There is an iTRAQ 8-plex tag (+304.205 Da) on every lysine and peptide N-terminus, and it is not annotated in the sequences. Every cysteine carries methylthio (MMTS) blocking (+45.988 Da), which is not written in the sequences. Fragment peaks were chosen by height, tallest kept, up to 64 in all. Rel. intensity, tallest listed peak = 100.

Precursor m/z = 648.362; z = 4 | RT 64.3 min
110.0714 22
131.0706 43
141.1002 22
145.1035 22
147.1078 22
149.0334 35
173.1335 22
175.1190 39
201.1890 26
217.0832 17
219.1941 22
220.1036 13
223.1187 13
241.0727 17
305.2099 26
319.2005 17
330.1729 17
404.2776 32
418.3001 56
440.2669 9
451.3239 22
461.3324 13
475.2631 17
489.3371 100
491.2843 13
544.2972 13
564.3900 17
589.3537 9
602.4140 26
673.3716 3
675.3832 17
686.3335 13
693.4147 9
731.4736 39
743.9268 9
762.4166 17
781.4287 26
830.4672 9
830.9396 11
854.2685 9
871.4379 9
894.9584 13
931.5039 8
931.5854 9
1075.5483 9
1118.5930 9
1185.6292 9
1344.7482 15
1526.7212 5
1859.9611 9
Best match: LALEAEVSELRAELSSLQTAR, probability 0.99
PTMs: only the fixed ones | Molecular formula: C104[13C]7H192N31[15N]O38 | Monoisotopic mass: 2589.4280 Da | Intensity explained: 40% | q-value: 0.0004 | Observed mass: 2589.419 Da | Order taken from the database: V7-E9, L10-L14, S16-L17, Q18-A20
Fragment ions:
y1 175.1190
y4 475.2631
y6 675.3832
y7 762.4166
y12 1344.7482
y15^2 830.4672
y16^2 894.9584
y17 1859.9611
b1 418.3001
b2 489.3371
b3 602.4140
b4 731.4736
y3-NH3 330.1729
a2 461.3324

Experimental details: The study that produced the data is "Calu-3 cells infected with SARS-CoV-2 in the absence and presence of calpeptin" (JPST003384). The material is from Homo sapiens. Recorded for this sample: strain: Calu-3; material: cells. The digestion used trypsin. The instrument used was TripleTOF 5600.